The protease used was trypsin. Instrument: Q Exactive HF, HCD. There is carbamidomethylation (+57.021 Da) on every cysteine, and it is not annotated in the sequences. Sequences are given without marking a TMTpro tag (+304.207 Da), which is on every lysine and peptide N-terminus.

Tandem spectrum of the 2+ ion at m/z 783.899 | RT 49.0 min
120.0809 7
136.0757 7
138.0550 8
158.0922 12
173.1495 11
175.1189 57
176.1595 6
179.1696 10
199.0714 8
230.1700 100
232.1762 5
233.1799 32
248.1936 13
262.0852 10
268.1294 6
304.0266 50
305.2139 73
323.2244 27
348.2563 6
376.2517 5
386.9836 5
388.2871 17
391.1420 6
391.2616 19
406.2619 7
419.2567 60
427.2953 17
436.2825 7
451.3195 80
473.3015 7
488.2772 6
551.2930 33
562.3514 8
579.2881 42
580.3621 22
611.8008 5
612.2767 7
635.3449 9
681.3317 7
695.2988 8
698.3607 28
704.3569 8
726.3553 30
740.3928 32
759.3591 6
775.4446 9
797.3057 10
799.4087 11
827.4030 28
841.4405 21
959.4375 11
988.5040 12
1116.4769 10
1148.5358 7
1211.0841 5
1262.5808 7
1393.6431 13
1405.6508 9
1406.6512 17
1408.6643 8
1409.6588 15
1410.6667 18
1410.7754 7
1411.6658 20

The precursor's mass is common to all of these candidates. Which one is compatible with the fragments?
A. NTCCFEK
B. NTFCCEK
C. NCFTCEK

Selected: C, NCFTCEK. Matched b and y ions by option: 5 for A, 7 for B and 11 for C.

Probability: 0.99
Fragment ions:
- imm F, 120.0809
- intact tag, 305.2139
- a1+, 391.2616
- b1+, 419.2567
- y1+, 451.3195
- a2+, 551.2930
- y2-H2O+, 562.3514
- b2+, 579.2881
- y2+, 580.3621
- a3+, 698.3607
- b3+, 726.3553
- y3+, 740.3928
- a4+, 799.4087
- b4+, 827.4030
- y4+, 841.4405
- y5+, 988.5040
- b6+, 1116.4769
- y6+, 1148.5358